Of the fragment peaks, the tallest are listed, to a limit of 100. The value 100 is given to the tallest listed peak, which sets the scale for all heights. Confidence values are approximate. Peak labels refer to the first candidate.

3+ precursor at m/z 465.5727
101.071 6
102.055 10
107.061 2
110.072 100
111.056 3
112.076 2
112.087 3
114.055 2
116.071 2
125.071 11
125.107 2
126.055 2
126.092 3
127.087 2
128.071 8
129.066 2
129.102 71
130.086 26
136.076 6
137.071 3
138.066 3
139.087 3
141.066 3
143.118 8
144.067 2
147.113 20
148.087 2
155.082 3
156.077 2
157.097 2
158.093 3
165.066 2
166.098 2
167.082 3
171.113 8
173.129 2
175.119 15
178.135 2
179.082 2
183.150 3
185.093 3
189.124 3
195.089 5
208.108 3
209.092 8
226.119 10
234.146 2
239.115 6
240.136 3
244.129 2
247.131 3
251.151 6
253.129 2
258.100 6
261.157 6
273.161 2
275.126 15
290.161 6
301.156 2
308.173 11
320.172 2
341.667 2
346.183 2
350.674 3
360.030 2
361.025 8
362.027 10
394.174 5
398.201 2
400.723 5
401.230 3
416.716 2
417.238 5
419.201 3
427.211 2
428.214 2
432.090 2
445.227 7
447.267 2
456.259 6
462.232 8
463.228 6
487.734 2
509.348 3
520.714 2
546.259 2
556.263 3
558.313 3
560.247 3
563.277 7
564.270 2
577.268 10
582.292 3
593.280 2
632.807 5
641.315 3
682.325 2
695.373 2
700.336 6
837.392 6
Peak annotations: 147.113: y1 | 261.157: y2 | 462.232: y4 | 563.277: y5 | 700.336: y6 | 350.674: y6(2+) | 837.392: y7 | 419.201: y7(2+) | 487.734: y8(2+) | 556.263: y9(2+) | 641.315: y11(2+) | 171.113: b2 | 558.313: b5 | 695.373: b6 | 416.716: b7(2+) | 129.102: y1-18 | 130.086: y1-17 | 244.129: y2-17 | 546.259: y5-17 | 682.325: y6-18 | 341.667: y6-18(2+) | 632.807: y11-17(2+) | 143.118: a2 | 308.173: internal-GLH | 110.072: immonium H
Potential peptides:
1) IGLHHHHTSNNK [confident]
Mods: none
Calculated mass: 1393.6963 Da
Error: -0.0 ppm
Intensity explained: 50%

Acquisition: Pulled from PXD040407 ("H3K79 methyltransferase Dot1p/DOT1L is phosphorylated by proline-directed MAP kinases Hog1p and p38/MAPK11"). The sample was sourced from Saccharomyces cerevisiae. Experimental condition: material: purified Dot1p protein (gel band). Digested with trypsin. Measurements were performed with Q Exactive HF as the instrument.